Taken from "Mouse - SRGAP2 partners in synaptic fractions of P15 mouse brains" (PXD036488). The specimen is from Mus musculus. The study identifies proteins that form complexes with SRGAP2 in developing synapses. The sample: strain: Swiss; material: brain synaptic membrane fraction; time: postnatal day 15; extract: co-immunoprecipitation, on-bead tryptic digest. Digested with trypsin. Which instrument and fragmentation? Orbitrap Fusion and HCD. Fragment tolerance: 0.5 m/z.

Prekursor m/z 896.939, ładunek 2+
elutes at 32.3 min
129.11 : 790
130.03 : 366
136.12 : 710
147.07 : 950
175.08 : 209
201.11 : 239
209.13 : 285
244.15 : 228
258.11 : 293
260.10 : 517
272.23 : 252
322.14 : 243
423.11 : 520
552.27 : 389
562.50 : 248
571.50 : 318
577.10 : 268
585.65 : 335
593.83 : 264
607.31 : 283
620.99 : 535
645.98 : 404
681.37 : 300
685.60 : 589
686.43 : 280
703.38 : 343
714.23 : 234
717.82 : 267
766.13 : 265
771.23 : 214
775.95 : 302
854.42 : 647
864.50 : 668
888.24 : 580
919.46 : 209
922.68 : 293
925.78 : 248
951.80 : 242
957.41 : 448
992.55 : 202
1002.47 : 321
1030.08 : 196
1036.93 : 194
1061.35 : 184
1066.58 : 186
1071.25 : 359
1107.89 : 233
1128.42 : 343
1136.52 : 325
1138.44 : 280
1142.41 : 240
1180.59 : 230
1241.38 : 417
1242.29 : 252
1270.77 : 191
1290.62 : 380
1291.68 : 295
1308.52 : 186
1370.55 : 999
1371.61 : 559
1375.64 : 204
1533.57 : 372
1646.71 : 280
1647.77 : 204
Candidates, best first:
* IEQEARDDNVAEYLK: near certain, 99%
Theoretical neutral mass: 1791.8639 Da; Bond coverage: 9 of 14; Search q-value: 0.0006; Protein match: Transmembrane and coiled-coil domains protein 2 (Tmcc2, Q80W04); Position in protein: 302-316
Marked peaks: y1-H2O+ = 129.11; immonium Y = 136.12; y1+ = 147.07; y2+ = 260.10; y3+ = 423.11; y4+ = 552.27; b10++ = 585.65; y13++ = 775.95; p-H2O++ = 888.24; b8+ = 957.41; y9+ = 1066.58; b9+ = 1071.25; a10+ = 1142.41; b11+ = 1241.38; b11+ 13C = 1242.29; b12+ = 1370.55; b12+ 13C = 1371.61; b13+ = 1533.57; b14+ = 1646.71; b14+ 13C = 1647.77